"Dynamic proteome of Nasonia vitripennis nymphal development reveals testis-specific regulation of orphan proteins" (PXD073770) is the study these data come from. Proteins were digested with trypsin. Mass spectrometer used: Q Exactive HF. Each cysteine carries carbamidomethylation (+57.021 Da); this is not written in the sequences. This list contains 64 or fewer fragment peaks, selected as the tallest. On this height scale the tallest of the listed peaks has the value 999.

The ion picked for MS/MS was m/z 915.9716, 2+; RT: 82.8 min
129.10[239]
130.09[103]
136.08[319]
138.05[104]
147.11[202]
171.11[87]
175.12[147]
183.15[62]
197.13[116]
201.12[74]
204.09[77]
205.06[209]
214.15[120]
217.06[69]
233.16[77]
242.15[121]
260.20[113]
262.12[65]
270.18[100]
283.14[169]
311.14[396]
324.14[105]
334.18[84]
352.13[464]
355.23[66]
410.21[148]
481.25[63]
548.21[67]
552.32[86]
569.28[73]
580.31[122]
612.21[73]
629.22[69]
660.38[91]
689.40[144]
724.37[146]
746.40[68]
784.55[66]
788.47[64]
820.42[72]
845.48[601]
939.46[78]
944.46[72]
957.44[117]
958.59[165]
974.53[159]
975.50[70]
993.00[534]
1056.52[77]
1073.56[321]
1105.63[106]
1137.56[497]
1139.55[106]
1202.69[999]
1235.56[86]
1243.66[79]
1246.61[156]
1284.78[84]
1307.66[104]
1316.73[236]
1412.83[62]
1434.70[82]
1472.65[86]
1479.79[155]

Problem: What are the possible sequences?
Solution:
  M(ox)GFYNPFIGVTQSVVR 90%

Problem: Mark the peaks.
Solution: Y immonium at 136.08, y1 at 175.12, b2 at 205.06, int IGV at 270.18, a3 at 324.14, b3 at 352.13, b5-NH3 at 612.21, y6 at 689.40, y7 at 788.47, y8 at 845.48, y10 at 1105.63, y11 at 1202.69, y12 at 1316.73, y13 at 1479.79

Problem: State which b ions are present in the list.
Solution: b2 and b3.

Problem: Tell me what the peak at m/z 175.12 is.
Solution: What appears at m/z 175.12 is y1, namely the last residue (R), charge 1+.

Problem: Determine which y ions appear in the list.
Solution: y1, y6, y7, y8, y10, y11, y12 and y13.

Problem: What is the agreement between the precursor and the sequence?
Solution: The mass error is +8.3 ppm, as the calculated m/z is 915.9640.